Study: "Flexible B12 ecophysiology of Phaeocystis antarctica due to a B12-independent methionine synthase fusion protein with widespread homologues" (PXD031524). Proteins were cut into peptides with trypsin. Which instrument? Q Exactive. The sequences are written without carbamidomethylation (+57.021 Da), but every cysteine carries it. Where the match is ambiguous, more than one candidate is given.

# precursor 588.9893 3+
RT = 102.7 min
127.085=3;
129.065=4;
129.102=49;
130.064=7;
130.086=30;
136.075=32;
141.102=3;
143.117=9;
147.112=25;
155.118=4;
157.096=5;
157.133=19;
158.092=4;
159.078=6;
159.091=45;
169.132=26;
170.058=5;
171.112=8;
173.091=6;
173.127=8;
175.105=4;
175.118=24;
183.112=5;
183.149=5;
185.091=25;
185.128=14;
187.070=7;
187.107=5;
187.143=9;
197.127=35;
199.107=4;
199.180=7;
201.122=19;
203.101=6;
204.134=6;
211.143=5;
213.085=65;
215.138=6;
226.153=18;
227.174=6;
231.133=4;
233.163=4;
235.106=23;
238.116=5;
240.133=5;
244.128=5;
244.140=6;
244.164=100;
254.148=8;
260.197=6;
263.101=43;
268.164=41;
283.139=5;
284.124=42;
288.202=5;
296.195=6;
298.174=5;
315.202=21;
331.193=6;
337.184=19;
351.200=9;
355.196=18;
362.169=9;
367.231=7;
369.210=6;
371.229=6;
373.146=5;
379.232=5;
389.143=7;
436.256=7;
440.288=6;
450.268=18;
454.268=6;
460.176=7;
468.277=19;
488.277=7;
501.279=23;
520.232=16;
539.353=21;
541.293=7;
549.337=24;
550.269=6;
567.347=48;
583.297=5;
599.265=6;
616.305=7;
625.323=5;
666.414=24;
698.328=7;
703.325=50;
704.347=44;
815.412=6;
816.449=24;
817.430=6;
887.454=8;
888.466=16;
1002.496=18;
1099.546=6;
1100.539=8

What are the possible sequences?
1. VPVASLVPDALSDWAPK	confident

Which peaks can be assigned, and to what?
129.102  y1-H2O
130.086  y1-NH3
147.112  y1
159.091  immonium W
169.132  a2
197.127  b2
226.153  y2-H2O
244.164  y2
268.164  int. PVA
284.124  int. PDA
296.195  b3
298.174  y3-NH3
315.202  y3
355.196  int. PVAS
367.231  b4
371.229  int. VASL
373.146  int. DWA
389.143  int. SDW
436.256  b5-H2O
454.268  b5
460.176  int. SDWA
468.277  int. PVASL
501.279  y4
539.353  a6
549.337  b6-H2O
550.269  y10++
567.347  b6
599.265  int. PDALSD
616.305  y5
666.414  b7
887.454  y8

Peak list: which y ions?
y1, y2, y3, y4, y5, y8 and y10.